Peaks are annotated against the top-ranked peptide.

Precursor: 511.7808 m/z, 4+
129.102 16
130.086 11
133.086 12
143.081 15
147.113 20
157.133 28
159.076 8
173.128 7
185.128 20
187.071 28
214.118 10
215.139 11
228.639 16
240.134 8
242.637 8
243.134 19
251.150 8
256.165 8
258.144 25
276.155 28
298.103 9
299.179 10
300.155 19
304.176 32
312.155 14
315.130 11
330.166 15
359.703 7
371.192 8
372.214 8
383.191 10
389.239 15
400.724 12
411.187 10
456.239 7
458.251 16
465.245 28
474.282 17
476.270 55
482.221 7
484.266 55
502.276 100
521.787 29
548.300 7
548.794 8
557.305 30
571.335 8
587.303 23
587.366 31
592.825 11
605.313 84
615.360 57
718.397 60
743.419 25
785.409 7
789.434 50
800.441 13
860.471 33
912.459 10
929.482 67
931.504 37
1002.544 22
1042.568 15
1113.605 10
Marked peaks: 147.113 (y1), 276.155 (y2), 389.239 (y3), 476.270 (y4), 605.313 (y5), 718.397 (y6), 359.703 (y6^2+), 789.434 (y7), 860.471 (y8), 931.504 (y9), 1002.544 (y10), 304.176 (b2), 502.276 (b4), 615.360 (b5), 743.419 (b6), 372.214 (b6^2+), 800.441 (b7), 400.724 (b7^2+), 929.482 (b8), 465.245 (b8^2+), 1042.568 (b9), 521.787 (b9^2+), 1113.605 (b10), 557.305 (b10^2+), 592.825 (b11^2+), 129.102 (y1-H2O), 130.086 (y1-NH3), 258.144 (y2-H2O), 587.303 (y5-H2O), 484.266 (b4-H2O), 242.637 (b4-H2O^2+), 299.179 (b5-H2O^2+), 912.459 (b8-NH3), 456.239 (b8-H2O^2+), 548.300 (b10-H2O^2+), 548.794 (b10-NH3^2+), 474.282 (a4), 587.366 (a5), 143.081 (int(AA)), 157.133 (int(LA-CO)), 159.076 (int(GE-CO)), 185.128 (int(LA)), 187.071 (int(GE)), 214.118 (int(AAA)), 215.139 (int(TL)), 243.134 (int(EL)), 256.165 (int(LAA)), 300.155 (int(GEL)), 312.155 (int(IES-H2O)), 315.130 (int(QGE)), 330.166 (int(IES)), 371.192 (int(GELA))
Top hit: RFPTLQGELAAAAIESLEK
Estimated probability: 0.99
Mods: none; Error: -2.9 ppm; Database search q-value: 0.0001; Precursor neutral mass: 2043.094 Da; Stretches of unproven order: R1-F2, P3-T4

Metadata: Sample source (organism): Marchantia polymorpha. Cleaved with trypsin. Fragmentation by HCD; spectra measured on Orbitrap Exploris 480.